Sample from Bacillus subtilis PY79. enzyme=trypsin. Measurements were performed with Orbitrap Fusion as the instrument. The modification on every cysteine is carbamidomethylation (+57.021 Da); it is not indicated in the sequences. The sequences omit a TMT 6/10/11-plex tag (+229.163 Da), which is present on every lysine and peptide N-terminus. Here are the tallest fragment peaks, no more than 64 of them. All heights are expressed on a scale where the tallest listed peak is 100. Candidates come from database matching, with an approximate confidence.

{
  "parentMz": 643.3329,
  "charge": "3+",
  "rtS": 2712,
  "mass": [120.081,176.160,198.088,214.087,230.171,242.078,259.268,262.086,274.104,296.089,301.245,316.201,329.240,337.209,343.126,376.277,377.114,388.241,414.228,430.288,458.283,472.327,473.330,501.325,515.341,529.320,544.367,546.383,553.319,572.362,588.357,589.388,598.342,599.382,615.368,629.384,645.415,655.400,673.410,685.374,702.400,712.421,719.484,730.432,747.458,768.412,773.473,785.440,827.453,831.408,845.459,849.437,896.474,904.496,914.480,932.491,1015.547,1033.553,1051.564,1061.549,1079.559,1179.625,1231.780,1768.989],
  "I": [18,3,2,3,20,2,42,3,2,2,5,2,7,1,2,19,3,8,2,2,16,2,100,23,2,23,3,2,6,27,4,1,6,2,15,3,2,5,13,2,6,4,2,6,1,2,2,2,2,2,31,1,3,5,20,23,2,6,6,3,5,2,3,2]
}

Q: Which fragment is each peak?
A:
imm(F): 120.081
tag ion: 230.171
int. M[+15.9949]N: 262.086
int. TGD: 274.104
y(1): 376.277
int. M[+15.9949]ND: 377.114
b(2): 388.241
y(2): 473.330
b(3): 501.325
a(4): 544.367
b(4): 572.362
y(3): 588.357
a(5): 645.415
b(5)-18: 655.400
b(5): 673.410
y(4)-17: 685.374
y(4): 702.400
b(6)-18: 712.421
b(6): 730.432
y(5)-64: 785.440
b(7)-18: 827.453
b(7): 845.459
y(5): 849.437
a(8): 904.496
b(8)-18: 914.480
b(8): 932.491
a(9): 1051.564
b(9)-18: 1061.549
b(9): 1079.559

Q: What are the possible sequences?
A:
  GTIATGDSFM[+15.9949]NDPK (prob. 99%)

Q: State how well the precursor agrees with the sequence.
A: Computed m/z 643.3327, giving +0.3 ppm error.

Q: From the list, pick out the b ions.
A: b2, b3, b4, b5, b6, b7, b8 and b9.

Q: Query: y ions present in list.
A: y1, y2, y3, y4 and y5.